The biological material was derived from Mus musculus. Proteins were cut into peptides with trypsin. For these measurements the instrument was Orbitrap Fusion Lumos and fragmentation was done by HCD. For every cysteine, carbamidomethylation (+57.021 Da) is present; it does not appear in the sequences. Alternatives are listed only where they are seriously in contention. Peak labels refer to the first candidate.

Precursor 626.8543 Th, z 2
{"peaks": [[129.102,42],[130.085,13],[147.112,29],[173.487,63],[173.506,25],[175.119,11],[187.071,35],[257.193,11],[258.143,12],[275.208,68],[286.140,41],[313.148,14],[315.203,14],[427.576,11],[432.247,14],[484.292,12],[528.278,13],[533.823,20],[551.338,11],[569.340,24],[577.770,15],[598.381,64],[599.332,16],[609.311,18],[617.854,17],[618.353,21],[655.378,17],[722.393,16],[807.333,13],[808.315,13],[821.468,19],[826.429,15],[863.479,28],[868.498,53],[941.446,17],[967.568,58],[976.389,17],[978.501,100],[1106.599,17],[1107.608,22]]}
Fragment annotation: y1 +K = 147.112, y2 +K = 275.208, y6 = 655.378, y8 +GR = 868.498, y9 +V = 967.568, y9 2+ = 484.292, y10 2+ +V = 533.823, y11 2+ +A = 569.340, b2 +DA = 187.071, b3 +V = 286.140, b9 = 863.479, b9 2+ = 432.247, b10 +D = 978.501, b11 +K = 1106.599, y1-H2O = 129.102, y1-NH3 = 130.085, a3 = 258.143, precursor-H2O 2+ = 617.854, precursor-H2O 2+ isotope = 618.353, b11 isotope = 1107.608
Proposed peptide: DAVVGRPPADKK, probability 0.99
Calculated mass: 1251.6935 Da | Matched intensity: 62% | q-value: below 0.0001 | Source protein: Atlastin-3 (Atl3, Q91YH5)